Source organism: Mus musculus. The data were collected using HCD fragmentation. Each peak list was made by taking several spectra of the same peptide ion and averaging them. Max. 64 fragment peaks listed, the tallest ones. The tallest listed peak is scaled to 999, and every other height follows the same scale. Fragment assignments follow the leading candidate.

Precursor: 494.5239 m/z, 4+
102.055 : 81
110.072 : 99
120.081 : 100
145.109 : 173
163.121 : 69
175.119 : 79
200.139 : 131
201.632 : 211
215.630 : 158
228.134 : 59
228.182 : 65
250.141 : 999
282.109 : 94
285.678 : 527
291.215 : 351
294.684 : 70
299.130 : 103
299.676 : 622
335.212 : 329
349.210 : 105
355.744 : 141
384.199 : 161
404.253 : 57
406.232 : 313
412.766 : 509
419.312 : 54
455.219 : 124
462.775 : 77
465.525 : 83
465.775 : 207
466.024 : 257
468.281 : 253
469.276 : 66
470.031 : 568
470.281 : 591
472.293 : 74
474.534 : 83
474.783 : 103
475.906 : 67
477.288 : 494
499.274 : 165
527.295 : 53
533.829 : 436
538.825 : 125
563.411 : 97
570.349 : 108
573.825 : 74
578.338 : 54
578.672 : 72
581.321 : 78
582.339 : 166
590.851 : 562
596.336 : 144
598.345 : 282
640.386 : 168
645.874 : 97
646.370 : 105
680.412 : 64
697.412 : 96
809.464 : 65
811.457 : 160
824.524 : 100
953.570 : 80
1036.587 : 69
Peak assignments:
m/z 291.215: y1
m/z 563.411: y2
m/z 355.744: y3++
m/z 824.524: y4
m/z 412.766: y4++
m/z 953.570: y5
m/z 477.288: y5++
m/z 533.829: y6++
m/z 590.851: y7++
m/z 640.386: y8++
m/z 215.630: b2++
m/z 299.130: b3++
m/z 455.219: b6++
m/z 404.253: y4-NH3++
m/z 468.281: y5-H2O++
m/z 582.339: y7-NH3++
m/z 499.274: b3-H3PO4
m/z 250.141: b3-H3PO4++
m/z 598.345: b4-H3PO4
m/z 299.676: b4-H3PO4++
m/z 697.412: b5-H3PO4
m/z 349.210: b5-H3PO4++
m/z 811.457: b6-H3PO4
m/z 406.232: b6-H3PO4++
m/z 462.775: b7-H3PO4++
m/z 527.295: b8-H3PO4++
m/z 470.031: precursor-H3PO4++++
m/z 200.139: NL-CO internal
m/z 228.134: NL internal
m/z 102.055: imm(E)
m/z 120.081: imm(F)
m/z 145.109: tag ion
m/z 470.281: precursor-H3PO4++++ M+1
Best match: (itraq4)-RES(ph)VVNLENFK(itraq4)K(itraq4)
Certainty: very high
Could also be: none
Chemical formula: C76[13C]9H144N22[15N]3O26P; Monoisotopic mass: 1974.0665 Da; Matched intensity: 69%; Backbone bonds with an ion: 10 of 11; Source protein: Death-associated protein kinase 2 (Dapk2, Q8VDF3); Protein positions: 297-308; Protein's organism: Mus musculus